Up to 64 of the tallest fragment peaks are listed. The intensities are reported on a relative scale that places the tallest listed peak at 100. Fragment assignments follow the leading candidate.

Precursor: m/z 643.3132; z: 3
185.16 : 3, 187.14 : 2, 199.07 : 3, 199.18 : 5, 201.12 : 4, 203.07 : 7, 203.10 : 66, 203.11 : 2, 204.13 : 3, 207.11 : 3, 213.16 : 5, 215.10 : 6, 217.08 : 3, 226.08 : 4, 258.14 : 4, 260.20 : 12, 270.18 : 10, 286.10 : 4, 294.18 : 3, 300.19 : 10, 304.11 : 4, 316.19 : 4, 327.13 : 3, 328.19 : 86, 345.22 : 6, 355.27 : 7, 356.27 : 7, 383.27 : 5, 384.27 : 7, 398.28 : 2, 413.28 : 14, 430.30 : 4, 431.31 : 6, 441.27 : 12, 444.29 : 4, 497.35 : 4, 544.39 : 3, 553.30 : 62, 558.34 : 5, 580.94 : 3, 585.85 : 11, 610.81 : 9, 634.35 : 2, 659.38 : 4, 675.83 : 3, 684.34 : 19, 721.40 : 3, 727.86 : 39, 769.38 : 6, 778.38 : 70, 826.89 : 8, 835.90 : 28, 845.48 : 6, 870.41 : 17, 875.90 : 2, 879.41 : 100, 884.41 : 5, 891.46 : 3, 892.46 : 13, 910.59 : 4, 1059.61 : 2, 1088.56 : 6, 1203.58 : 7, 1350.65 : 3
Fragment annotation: 879.41 y16++; 778.38 y14++; 553.30 y10++; 727.86 y13++; 835.90 y15++; 684.34 y12++; 870.41 y16-H2O++; 892.46 y8; 270.18 int. VGI; 610.81 y11++; 826.89 y15-H2O++; 1203.58 y11-NH3; 203.07 int. SD; 769.38 y14-H2O++; 1088.56 y10-NH3; 345.22 y3; 558.34 y5; 258.14 b3; 201.12 int. LS; 304.11 int. SDT; 286.10 int. SDT-H2O; 444.29 y4; 217.08 int. DT; 721.40 y6; 199.07 int. DT-H2O; 675.83 y12-NH3++; 1350.65 y12-NH3
Assignment: GLSDTSFDGRGNYNVGIR - 0.99
Modifications: none
Elemental formula: C81H126N26O29
Share of listed intensity explained: 57%
Bonds covered: 12 of 17
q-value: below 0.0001
Protein match: Large ribosomal subunit protein uL5 (rplE, Q8KAI4)
Observed mass: 1926.918 Da

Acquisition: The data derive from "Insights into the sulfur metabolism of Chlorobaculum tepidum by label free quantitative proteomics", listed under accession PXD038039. The origin of the sample is Chlorobaculum tepidum TLS. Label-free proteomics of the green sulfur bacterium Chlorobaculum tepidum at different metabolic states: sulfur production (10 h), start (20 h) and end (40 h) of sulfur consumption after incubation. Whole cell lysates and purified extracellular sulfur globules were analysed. Recorded for this sample: material: whole cell lysate; time: 40 hours post incubation. Proteins were digested with trypsin. Precursor fragmentation: HCD.